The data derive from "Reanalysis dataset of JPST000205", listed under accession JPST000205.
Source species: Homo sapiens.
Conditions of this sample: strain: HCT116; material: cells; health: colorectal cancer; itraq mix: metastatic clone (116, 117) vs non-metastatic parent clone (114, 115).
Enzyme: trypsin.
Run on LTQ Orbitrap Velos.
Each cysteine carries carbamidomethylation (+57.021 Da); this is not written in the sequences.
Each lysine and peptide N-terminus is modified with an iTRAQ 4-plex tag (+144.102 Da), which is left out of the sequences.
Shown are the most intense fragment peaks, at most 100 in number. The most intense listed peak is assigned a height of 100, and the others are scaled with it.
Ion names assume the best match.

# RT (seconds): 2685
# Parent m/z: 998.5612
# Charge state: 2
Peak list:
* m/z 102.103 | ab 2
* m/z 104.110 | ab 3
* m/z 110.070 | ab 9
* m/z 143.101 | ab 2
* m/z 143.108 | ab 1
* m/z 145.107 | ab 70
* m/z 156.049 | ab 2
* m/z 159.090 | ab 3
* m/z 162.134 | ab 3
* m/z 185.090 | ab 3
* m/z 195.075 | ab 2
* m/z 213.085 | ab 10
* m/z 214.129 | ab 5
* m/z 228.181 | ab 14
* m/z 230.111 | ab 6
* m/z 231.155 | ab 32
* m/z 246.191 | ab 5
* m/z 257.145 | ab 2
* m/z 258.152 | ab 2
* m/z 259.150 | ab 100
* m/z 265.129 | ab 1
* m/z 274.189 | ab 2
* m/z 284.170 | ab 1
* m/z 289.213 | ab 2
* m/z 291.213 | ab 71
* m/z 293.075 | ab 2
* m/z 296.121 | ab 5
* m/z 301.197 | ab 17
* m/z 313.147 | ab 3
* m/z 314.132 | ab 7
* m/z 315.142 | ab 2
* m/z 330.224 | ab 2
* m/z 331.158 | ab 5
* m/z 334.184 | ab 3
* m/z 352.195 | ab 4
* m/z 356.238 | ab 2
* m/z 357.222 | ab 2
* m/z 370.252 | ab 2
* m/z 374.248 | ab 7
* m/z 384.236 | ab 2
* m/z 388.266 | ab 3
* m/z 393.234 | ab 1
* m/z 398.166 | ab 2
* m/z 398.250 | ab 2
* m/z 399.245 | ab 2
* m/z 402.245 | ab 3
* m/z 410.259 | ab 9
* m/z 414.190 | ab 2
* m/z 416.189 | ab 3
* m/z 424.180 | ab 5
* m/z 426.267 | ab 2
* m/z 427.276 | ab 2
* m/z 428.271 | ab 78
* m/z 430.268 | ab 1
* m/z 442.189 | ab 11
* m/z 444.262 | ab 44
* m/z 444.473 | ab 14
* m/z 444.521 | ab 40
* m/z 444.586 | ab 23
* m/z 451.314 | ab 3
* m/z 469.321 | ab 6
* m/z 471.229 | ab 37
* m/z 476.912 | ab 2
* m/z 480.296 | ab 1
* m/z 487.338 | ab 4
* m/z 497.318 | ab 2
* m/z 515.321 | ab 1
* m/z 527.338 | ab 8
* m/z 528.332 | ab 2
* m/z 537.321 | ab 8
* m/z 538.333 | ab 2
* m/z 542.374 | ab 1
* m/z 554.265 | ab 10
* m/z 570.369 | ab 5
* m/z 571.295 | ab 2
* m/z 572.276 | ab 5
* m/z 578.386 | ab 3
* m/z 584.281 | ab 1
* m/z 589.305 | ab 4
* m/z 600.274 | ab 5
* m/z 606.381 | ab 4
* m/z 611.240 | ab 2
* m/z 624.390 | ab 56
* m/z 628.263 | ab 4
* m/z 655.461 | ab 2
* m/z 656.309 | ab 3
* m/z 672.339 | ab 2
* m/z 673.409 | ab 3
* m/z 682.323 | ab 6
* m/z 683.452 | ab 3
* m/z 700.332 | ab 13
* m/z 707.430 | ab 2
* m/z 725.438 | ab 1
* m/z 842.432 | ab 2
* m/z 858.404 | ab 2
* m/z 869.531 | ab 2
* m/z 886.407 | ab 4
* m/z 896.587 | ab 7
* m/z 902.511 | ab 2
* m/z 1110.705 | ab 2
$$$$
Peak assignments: 291.213 is y1; 428.271 is y2; 527.338 is y3; 624.390 is y4; 896.587 is y5; 259.150 is b1; 471.229 is b3; 572.276 is b4; 700.332 is b5; 886.407 is b6; 274.189 is y1-NH3; 410.259 is y2-H2O; 606.381 is y4-H2O; 554.265 is b4-H2O; 682.323 is b5-H2O; 231.155 is a1; 672.339 is a5; 185.090 is internal-PD-CO; 213.085 is internal-PD; 230.111 is internal-TQ; 296.121 is internal-PDT-H2O; 314.132 is internal-PDT; 315.142 is internal-QW; 334.184 is internal-PVH; 356.238 is internal-TK-H2O; 370.252 is internal-KP; 374.248 is internal-TK; 416.189 is internal-TQW; 442.189 is internal-PDTQ; 469.321 is internal-KPV; 487.338 is internal-ITK; 570.369 is internal-TKPV; 628.263 is internal-PDTQW; 673.409 is internal-WITK; 110.070 is immonium H; 159.090 is immonium W; 145.107 is tag ion
Sequences that fit: {"NPDTQWITKPVHK": "99%"}
Modified residues: only the fixed ones
Chemical formula: C83[13C]9H146N23[15N]3O23
Theoretical neutral mass: 1995.1267 Da
Bonds covered: 10 of 12
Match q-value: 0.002
Protein match: Large ribosomal subunit protein eL15 (RPL15, P61313)
Observed mass: 1995.108 Da
Stretches of unproven order: P2-D3, I7-T8